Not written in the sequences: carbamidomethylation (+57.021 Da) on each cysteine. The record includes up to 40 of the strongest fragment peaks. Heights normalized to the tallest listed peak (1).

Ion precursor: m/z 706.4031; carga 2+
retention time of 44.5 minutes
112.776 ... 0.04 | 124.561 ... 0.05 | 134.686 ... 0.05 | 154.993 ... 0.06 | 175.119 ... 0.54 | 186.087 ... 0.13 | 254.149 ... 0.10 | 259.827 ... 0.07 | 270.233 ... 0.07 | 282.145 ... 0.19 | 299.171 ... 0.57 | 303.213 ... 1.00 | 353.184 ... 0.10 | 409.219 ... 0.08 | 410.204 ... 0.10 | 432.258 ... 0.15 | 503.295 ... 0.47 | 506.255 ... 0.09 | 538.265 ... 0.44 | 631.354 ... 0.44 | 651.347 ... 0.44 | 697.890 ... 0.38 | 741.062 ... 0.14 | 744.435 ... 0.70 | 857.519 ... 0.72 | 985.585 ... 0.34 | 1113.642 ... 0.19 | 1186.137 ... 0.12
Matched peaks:
* 175.119 = y1
* 186.087 = b2
* 282.145 = b3-NH3
* 299.171 = b3
* 303.213 = y2
* 409.219 = b4-H2O
* 410.204 = b4-NH3
* 432.258 = y3
* 503.295 = y4
* 538.265 = b5-NH3
* 631.354 = y5
* 651.347 = b6-NH3
* 697.890 = prec-NH3++
* 744.435 = y6
* 857.519 = y7
* 985.585 = y8
* 1113.642 = y9
Putative peptide: QGIQQLLQAEKR, 0.99
Mods: none
Molecular formula: C60H106N20O19
Precursor mass error: -1.9 ppm
Backbone bonds with an ion: 10 of 11
Measured neutral mass: 1410.792 Da
Residues the ladder does not order: Q1-G2

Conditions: Taxon: Homo sapiens. Fragmentation | HCD.